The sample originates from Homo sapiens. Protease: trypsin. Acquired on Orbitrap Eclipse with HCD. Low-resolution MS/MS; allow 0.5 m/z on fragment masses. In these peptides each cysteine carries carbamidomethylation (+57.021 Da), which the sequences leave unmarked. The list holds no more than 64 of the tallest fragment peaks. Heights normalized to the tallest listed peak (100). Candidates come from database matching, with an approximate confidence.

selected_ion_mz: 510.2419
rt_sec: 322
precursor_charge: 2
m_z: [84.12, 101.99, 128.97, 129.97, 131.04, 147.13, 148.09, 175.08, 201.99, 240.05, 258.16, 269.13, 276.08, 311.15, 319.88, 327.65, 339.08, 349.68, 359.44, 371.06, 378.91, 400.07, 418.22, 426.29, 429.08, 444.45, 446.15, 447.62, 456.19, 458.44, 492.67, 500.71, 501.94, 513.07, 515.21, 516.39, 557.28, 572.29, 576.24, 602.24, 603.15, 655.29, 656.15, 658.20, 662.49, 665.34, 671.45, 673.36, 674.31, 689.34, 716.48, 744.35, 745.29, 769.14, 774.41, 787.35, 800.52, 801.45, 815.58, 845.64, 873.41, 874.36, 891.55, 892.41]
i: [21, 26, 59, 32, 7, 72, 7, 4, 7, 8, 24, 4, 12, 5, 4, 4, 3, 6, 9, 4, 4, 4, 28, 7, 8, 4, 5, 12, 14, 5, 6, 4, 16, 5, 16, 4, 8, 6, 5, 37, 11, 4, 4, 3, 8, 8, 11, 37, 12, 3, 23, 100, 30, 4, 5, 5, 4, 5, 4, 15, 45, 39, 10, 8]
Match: SNREDAAEK
Confidence: firm
Could also be: none in contention
Formula: C39H66N14O18
Calculated mass: 1018.4680 Da
Explained intensity: 50%
Cleavages seen: 6 of 8
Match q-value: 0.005
Precursor neutral mass: 1018.469 Da
Fragment assignments:
* 147.13 = y1
* 201.99 = b2
* 258.16 = y2-18 or y5-18^2+
* 276.08 = y2
* 418.22 = y4
* 515.21 = y5-18
* 516.39 = y5-18 isotope
* 602.24 = b5
* 603.15 = b5 isotope
* 655.29 = b6-18
* 662.49 = y6
* 673.36 = b6
* 674.31 = b6 isotope
* 744.35 = b7
* 745.29 = b7 isotope
* 801.45 = y7-17
* 873.41 = b8